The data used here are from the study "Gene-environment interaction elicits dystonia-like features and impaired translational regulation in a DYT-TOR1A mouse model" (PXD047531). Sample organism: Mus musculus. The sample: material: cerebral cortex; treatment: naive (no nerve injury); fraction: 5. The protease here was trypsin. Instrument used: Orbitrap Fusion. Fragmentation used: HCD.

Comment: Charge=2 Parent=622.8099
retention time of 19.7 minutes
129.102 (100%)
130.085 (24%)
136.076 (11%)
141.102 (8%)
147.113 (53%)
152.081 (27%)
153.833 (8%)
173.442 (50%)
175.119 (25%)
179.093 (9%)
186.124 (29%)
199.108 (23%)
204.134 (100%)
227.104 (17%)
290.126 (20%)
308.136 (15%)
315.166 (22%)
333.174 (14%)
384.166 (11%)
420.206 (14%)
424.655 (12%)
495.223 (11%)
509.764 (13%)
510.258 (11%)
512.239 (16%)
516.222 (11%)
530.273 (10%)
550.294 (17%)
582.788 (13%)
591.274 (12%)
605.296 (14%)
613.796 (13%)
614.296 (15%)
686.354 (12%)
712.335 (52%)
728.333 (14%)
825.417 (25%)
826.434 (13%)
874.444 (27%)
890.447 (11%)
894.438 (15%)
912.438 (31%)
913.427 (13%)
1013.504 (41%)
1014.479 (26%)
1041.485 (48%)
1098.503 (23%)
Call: (+26.02)-AEERAELSEGK
Estimated probability: 85%
Runners-up: none
Mods: an acetaldehyde adduct on the N-terminus
Precursor error: +0.6 ppm
Share of listed intensity explained: 60%
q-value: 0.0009
Organism: Mus musculus
Neutral mass: 1243.605 Da
Order not shown by the fragments: A1-E2, E3-R4, A5-E6
Ions assigned:
129.102 (100%) y1-H2O+
130.085 (24%) y1-NH3+
136.076 (11%) ?
141.102 (8%) ?
147.113 (53%) y1+
152.081 (27%) ?
153.833 (8%) ?
173.442 (50%) ?
175.119 (25%) ?
179.093 (9%) ?
186.124 (29%) y2-H2O+
199.108 (23%) a2+
204.134 (100%) y2+
227.104 (17%) b2+
290.126 (20%) ?
308.136 (15%) ?
315.166 (22%) y3-H2O+
333.174 (14%) y3+
384.166 (11%) ?
420.206 (14%) y4+
424.655 (12%) ?
495.223 (11%) b4-NH3+
509.764 (13%) y9++
510.258 (11%) ?
512.239 (16%) b4+
516.222 (11%) ?
530.273 (10%) ?
550.294 (17%) ?
582.788 (13%) ?
591.274 (12%) ?
605.296 (14%) ?
613.796 (13%) precursor-H2O++
614.296 (15%) precursor-NH3++
686.354 (12%) ?
712.335 (52%) b6+
728.333 (14%) ?
825.417 (25%) b7+
826.434 (13%) ?
874.444 (27%) ?
890.447 (11%) ?
894.438 (15%) b8-H2O+
912.438 (31%) b8+
913.427 (13%) ?
1013.504 (41%) ?
1014.479 (26%) ?
1041.485 (48%) b9+
1098.503 (23%) b10+